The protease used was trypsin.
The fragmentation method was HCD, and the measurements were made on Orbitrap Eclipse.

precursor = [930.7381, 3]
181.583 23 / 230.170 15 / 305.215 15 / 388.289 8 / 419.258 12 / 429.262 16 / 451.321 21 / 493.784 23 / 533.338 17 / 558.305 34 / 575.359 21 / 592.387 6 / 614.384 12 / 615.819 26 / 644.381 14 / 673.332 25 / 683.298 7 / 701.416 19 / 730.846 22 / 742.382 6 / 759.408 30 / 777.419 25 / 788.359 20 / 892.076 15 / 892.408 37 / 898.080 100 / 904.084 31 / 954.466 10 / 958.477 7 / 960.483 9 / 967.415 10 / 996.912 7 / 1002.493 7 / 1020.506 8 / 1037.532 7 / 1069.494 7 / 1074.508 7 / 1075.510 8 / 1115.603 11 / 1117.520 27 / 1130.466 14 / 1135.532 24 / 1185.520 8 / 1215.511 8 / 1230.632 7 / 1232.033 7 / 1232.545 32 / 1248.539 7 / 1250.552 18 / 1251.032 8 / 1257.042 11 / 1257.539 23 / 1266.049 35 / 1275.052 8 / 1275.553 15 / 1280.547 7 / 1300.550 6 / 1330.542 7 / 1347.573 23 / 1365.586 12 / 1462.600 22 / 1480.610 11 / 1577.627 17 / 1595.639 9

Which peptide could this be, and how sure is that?
(+304.21)-NRS(+79.97)DNEDDDDDEERSYK(+304.21) (prob. 99%)

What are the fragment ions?
305.215 -> tag ion | 419.258 -> b1 | 429.262 -> y4 2+ | 451.321 -> y1 | 493.784 -> y5 2+ | 558.305 -> y6 2+ | 575.359 -> b2 | 614.384 -> y2 | 615.819 -> y7 2+ | 644.381 -> b3-H3PO4 | 673.332 -> y8 2+ | 701.416 -> y3 | 730.846 -> y9 2+ | 759.408 -> b4-H3PO4 | 788.359 -> y10 2+ | 898.080 -> precursor-H3PO4 3+ | 967.415 -> y13 2+ | 1002.493 -> b6-H3PO4 | 1115.603 -> y6 | 1117.520 -> b7-H3PO4 | 1230.632 -> y7 | 1232.545 -> b8-H3PO4 | 1347.573 -> b9-H3PO4 | 1462.600 -> b10-H3PO4 | 1577.627 -> b11-H3PO4